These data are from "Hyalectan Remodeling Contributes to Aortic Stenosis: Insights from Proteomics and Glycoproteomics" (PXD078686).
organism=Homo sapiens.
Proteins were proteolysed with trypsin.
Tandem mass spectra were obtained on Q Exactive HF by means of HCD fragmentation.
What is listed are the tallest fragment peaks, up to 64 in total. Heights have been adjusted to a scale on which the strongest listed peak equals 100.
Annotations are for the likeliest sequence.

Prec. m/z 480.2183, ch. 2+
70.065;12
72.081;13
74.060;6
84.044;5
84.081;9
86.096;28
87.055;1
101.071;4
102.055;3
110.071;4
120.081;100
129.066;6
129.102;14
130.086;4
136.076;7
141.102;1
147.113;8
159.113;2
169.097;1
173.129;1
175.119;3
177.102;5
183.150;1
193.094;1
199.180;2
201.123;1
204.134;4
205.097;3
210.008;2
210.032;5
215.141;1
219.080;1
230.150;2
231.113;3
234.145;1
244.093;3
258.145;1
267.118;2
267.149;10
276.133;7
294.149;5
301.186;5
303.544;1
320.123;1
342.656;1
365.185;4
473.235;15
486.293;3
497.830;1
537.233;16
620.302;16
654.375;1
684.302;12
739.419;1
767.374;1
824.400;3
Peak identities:
mz,ion
147.113,y1 +K
294.149,y2 +M(+15.99)
365.185,y3 +A
537.233,y5 +GD
684.302,y6 +F
342.656,y6(2+)
129.066,b2 +AG
276.133,b3 +F
129.102,y1-18
130.086,y1-17
230.150,y2-64
301.186,y3-64
473.235,y5-64
620.302,y6-64
767.374,y7-64
101.071,a2
177.102,int GF-28
205.097,int GF
219.080,int AM(+15.99)
244.093,int GDA
320.123,int FGD
84.081,immonium K-17
120.081,immonium F
Suggested sequence: AGFFGDAM(+15.99)K, almost certain, 99%
Modified residues: oxidation on M8; Monoisotopic mass: 958.4219 Da; Protein match: Basement membrane-specific heparan sulfate proteoglycan core protein (HSPG2, P98160); Protein positions: 797-805; Species: Homo sapiens; Stretches of unproven order: A1-G2, G5-D6